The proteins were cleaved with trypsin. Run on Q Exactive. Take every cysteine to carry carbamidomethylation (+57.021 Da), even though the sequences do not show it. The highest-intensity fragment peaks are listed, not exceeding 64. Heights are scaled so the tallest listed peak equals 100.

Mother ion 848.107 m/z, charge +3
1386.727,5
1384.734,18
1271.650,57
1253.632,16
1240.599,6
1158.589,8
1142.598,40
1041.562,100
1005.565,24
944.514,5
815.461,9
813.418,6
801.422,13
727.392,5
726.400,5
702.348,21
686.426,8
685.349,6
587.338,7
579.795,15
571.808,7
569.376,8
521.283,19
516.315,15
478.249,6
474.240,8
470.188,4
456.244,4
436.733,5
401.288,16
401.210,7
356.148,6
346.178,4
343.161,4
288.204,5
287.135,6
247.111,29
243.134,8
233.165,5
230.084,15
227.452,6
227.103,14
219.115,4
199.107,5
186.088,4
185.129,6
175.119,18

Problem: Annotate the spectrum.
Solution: 175.119: y_1 +R, 288.204: y_2 +L, 401.288: y_3 +I, 516.315: y_4 +D, 686.426: y_6 +VA, 815.461: y_7 +E, 944.514: y_8 +E, 1041.562: y_9 +P, 521.283: y_9^2, 1142.598: y_10 +T, 571.808: y_10^2, 1384.734: y_12 +IE, 247.111: b_2 +VM[Oxidation], 346.178: b_3 +V, 474.240: b_5 +GA, 702.348: b_7 +ID, 801.422: b_8 +V, 1158.589: b_12, 1271.650: b_13 +I, 219.115: a_2, 185.129: internal-AI, 186.088: internal-NA, 199.107: internal-TP, 227.103: internal-PE, 243.134: internal-IE, 287.135: internal-ATN, 356.148: internal-PEE

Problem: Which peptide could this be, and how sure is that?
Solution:
1. VM[Oxidation]VGAIDVATNAIETPEEVADILR	99%

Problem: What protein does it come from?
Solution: Methionine synthase (B12-independent) (Pden_1355, A1B1R3), residues 272 to 295.

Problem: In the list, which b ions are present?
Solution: b2, b3, b5, b7, b8, b12 and b13.

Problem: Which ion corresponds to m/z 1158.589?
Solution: The ion at m/z 1158.589 is b_12, corresponding to the first 12 residues (VMVGAIDVATNA), charge 1+.

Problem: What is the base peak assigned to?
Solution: The peak at m/z 1041.562 is y_9: the last 9 residues (PEEVADILR), charge 1+.